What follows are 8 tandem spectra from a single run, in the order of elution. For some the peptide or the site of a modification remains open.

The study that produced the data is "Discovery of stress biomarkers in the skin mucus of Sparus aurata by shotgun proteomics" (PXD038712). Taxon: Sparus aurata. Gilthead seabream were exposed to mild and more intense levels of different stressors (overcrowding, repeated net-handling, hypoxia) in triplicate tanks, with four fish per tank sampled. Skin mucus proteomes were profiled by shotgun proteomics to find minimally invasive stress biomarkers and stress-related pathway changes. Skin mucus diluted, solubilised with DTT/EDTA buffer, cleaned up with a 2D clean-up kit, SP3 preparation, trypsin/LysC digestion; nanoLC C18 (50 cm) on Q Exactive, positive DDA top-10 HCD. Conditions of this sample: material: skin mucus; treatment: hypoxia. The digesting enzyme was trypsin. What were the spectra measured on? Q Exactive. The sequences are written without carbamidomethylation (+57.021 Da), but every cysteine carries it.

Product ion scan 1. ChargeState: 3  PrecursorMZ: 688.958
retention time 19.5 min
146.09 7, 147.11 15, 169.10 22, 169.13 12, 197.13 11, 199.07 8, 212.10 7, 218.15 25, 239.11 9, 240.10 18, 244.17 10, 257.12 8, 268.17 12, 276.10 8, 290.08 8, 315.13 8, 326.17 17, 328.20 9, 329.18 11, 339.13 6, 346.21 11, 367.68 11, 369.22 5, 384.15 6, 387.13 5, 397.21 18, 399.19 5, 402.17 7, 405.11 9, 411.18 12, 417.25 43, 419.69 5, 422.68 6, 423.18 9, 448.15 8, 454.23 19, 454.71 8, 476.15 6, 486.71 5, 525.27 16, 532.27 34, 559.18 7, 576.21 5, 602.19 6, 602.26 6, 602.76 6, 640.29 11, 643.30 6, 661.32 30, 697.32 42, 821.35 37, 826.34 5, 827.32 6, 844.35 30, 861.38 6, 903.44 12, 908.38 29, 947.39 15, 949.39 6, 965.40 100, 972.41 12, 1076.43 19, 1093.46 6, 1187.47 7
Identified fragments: no ion series assigned
Match: none found
Neutral mass: 2063.852 Da

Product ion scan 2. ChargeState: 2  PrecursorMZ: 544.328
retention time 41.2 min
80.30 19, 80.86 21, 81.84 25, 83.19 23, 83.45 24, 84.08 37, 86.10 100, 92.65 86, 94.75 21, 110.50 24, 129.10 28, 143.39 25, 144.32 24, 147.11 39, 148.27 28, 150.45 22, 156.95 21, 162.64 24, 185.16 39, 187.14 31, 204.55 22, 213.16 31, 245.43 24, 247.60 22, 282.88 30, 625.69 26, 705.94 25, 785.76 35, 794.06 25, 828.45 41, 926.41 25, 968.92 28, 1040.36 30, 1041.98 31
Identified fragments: no ion series assigned
Match: not identified
Neutral mass: 1086.641 Da

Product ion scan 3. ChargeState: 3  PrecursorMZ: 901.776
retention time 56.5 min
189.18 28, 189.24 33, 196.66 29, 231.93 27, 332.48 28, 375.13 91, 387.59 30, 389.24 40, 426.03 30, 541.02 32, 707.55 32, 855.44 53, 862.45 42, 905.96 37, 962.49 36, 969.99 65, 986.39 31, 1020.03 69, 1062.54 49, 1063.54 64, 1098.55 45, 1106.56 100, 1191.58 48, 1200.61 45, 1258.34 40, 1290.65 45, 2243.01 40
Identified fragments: no ion series assigned
Match: unknown
Neutral mass: 2702.306 Da

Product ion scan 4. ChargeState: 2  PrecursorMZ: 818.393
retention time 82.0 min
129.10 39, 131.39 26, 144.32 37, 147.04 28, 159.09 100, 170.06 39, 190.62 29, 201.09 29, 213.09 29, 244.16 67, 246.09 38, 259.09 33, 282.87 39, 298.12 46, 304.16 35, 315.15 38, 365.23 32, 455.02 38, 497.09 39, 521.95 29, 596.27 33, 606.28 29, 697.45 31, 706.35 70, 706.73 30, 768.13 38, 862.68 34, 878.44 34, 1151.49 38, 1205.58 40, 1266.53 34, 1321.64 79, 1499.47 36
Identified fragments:
Imm-W	159.09
b2-NH3	298.12
b2	315.15
y6	706.35
y8	878.44
y12	1321.64
Match: WQSQDLATPEAFSR, probability 60%; alternatively something unlisted, probability 40%
Neutral mass: 1634.771 Da

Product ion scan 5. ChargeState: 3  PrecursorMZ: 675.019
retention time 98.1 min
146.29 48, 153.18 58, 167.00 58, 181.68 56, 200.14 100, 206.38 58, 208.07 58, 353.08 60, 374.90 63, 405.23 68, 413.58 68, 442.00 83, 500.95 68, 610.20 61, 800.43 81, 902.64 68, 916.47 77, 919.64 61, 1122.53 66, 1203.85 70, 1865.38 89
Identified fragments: no ion series assigned
Match: unidentified
Neutral mass: 2022.035 Da

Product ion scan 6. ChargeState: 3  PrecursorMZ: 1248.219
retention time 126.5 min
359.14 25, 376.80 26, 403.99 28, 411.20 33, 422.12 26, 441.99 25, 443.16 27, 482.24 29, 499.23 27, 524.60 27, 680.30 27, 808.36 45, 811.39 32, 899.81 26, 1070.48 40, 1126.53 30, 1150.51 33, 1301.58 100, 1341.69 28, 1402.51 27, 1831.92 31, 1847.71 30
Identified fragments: no ion series assigned
Match: unidentified
Neutral mass: 3741.635 Da

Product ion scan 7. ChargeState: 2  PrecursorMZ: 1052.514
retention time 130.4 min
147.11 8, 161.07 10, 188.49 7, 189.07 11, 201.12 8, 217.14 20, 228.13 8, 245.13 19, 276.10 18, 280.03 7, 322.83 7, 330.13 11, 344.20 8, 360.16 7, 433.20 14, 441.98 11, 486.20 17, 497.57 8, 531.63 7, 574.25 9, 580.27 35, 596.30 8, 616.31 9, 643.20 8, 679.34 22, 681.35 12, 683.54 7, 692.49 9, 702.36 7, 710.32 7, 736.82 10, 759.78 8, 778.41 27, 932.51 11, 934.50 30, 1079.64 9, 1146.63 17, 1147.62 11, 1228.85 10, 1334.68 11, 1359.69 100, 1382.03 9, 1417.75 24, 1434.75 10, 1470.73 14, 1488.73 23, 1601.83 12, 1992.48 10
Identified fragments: no ion series assigned
Match: no confident match
Neutral mass: 2103.013 Da

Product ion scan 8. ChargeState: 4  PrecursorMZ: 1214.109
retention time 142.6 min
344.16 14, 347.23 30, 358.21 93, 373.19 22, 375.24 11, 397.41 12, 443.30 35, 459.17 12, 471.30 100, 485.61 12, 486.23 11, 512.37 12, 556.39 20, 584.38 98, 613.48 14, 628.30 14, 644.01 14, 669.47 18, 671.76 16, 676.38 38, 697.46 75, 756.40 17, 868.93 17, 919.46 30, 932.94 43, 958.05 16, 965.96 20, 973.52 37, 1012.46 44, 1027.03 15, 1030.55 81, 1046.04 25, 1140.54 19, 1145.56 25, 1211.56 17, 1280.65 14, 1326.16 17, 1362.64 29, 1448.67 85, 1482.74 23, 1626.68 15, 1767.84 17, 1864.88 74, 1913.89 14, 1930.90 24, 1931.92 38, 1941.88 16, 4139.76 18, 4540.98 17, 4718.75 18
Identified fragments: no ion series assigned
Match: no reliable match
Neutral mass: 4852.407 Da